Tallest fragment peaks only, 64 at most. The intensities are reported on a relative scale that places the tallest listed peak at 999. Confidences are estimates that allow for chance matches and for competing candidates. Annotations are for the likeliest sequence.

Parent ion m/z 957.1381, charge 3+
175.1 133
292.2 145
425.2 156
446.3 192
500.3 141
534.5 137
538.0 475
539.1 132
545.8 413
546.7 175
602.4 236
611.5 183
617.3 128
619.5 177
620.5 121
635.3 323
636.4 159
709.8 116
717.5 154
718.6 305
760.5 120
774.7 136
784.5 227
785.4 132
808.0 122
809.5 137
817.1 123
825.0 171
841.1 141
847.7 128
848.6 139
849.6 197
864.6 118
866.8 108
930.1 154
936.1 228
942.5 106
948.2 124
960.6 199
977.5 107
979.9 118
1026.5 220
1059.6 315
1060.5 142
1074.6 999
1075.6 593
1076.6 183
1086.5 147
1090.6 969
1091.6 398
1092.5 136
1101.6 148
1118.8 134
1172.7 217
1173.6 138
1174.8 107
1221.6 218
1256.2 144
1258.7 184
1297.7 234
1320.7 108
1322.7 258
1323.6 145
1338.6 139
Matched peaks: 175.1 (y1), 446.3 (y4), 602.4 (y6), 717.5 (y7), 848.6 (y8), 977.5 (y9), 1074.6 (y10), 538.0 (y10(2+)), 1221.6 (y11), 611.5 (y11(2+)), 1322.7 (y12), 718.6 (y13(2+)), 849.6 (y15(2+)), 292.2 (b2), 534.5 (b4), 635.3 (b5), 960.6 (b8), 1059.6 (b9), 1172.7 (b10), 774.7 (b13(2+)), 825.0 (b14(2+)), 617.3 (b5-H2O), 942.5 (b8-H2O), 636.4 (b5 13C), 1060.5 (b9 13C), 1075.6 (y10 13C), 1173.6 (b10 13C), 1323.6 (y12 13C)
Plausible peptides:
- YKELTPDLVIM[Oxidation]DITM[Oxidation]PEMDGVTAVR: 90%
Monoisotopic mass: 2868.3959 Da
Mass error: -1.2 ppm
Cleavages seen: 16 of 24
Neutral mass: 2868.392 Da

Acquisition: Recorded for this sample: organism: Ruminiclostridium cellulolyticum + Desulfovibrio vulgaris + Methanospirillum hungatei + Methanosaeta concilii; strain: H10 + Hildenborough + JF-1 + GP6; material: cells (quad-culture cell pellet); medium: modified VM medium with 10 g/L cellulose. The protein sample was treated with trypsin for digestion. Spectra from LTQ Orbitrap Elite, fragmentation method HCD. MS2 resolution: low (0.5 m/z tolerance).